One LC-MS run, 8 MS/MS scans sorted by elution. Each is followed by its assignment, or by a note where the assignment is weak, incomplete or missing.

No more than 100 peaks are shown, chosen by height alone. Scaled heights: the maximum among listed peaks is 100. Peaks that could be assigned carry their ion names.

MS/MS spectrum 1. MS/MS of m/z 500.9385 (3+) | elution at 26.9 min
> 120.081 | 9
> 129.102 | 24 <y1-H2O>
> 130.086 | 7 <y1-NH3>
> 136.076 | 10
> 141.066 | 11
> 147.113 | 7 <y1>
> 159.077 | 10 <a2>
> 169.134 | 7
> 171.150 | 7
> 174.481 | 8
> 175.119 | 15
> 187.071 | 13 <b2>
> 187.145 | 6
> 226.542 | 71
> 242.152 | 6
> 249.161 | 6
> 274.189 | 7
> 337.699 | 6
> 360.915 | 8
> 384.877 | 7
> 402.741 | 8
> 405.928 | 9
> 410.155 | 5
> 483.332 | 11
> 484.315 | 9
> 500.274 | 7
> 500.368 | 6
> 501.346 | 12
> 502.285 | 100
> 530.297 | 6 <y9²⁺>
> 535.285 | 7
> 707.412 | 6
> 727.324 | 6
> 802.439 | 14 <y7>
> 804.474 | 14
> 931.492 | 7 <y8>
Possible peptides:
  ADAAIKELQQQTGK, probability 90%

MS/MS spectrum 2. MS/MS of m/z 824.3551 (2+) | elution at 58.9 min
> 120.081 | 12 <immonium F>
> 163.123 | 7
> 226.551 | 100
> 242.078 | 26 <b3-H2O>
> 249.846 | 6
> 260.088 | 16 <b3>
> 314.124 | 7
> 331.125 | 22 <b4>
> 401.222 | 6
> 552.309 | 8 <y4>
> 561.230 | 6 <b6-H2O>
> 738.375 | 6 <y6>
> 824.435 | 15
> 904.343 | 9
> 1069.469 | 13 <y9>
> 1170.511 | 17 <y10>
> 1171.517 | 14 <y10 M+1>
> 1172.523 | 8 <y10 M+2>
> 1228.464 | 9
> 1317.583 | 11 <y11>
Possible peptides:
  DSGAFTSDEADEYIK, probability 90%

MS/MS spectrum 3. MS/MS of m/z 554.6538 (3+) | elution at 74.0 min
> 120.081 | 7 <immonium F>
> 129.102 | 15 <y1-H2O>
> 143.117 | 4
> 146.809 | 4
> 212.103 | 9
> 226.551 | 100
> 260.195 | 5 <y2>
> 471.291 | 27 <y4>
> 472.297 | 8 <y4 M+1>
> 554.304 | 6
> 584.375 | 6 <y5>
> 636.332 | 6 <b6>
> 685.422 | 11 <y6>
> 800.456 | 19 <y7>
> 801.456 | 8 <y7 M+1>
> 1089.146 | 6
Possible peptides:
  TKFTASLLDTLPNLK, probability 90%

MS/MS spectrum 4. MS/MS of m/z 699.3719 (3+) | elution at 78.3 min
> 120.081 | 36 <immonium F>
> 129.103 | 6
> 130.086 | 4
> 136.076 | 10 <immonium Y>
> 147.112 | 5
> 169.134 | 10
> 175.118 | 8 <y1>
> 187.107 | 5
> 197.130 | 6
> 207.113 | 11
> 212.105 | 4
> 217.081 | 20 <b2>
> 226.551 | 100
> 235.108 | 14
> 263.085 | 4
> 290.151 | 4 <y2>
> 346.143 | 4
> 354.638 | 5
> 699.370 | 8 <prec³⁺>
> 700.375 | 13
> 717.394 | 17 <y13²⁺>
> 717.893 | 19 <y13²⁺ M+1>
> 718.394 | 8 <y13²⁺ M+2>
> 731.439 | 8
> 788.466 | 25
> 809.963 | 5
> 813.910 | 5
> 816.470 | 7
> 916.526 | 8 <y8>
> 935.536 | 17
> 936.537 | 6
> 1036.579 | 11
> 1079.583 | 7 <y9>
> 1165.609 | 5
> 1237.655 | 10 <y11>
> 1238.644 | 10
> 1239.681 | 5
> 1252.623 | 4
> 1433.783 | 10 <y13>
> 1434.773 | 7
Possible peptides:
  TDVSFIPVSAYTGLNLKDR, probability 90%

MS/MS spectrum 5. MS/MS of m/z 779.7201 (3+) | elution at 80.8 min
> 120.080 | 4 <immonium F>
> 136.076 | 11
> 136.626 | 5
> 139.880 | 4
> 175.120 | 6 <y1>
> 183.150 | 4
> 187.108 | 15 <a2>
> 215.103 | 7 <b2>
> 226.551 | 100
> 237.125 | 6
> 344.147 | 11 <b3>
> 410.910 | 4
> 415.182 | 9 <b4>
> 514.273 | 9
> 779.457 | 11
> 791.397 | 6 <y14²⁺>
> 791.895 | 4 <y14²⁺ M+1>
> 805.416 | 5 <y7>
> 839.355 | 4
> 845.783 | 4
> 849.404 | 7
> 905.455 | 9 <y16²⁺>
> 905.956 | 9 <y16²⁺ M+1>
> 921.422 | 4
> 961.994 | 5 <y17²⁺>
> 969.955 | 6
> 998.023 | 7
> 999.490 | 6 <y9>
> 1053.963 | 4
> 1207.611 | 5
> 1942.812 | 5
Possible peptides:
  DVEAILDVFQAHGHTEIDTAR, probability 90%

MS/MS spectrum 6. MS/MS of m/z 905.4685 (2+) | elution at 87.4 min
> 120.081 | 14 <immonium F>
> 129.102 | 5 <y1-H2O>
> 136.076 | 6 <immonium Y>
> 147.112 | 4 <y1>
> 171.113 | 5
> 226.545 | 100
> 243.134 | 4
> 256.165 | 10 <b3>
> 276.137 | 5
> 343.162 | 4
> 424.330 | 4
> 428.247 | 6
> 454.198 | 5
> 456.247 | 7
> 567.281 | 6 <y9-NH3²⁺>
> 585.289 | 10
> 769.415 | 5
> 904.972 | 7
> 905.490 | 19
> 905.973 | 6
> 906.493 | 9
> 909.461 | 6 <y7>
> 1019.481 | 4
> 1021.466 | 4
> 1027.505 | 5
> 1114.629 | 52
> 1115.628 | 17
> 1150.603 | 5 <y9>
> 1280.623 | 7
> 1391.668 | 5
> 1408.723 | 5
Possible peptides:
  AALFQELQEEDLYIK, probability 90%

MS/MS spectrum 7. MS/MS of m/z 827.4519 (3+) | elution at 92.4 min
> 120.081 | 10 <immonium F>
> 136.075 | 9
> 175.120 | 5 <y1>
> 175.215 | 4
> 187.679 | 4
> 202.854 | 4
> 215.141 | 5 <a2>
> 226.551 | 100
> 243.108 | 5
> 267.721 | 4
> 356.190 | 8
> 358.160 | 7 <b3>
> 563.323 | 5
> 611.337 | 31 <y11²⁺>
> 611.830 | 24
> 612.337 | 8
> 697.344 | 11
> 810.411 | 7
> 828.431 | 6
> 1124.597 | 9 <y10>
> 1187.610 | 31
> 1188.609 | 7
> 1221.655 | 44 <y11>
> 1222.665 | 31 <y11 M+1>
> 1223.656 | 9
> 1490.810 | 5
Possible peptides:
  IEDLTLGSFALVPPSETVSHLVR, probability 60%

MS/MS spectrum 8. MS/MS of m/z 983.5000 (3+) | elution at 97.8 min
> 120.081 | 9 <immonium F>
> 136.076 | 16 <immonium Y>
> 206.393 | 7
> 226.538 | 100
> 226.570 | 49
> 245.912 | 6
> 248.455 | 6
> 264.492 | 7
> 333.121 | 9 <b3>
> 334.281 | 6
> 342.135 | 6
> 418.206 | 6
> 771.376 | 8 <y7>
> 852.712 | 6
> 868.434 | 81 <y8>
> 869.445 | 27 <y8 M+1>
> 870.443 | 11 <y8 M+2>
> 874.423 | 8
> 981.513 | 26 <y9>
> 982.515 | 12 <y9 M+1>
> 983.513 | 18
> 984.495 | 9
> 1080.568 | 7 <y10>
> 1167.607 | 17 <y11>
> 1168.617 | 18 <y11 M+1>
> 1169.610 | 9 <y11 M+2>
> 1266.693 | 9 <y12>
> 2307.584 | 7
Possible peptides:
  MSNILDKPLESSFGYVSVLPGAFSAYR, probability 90%

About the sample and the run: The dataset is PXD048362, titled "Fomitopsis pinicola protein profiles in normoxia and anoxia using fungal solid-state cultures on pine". The sample was taken from Fomitopsis pinicola. The digest was prepared with trypsin. The mass spectrometer used for acquisition was Orbitrap Exploris 480.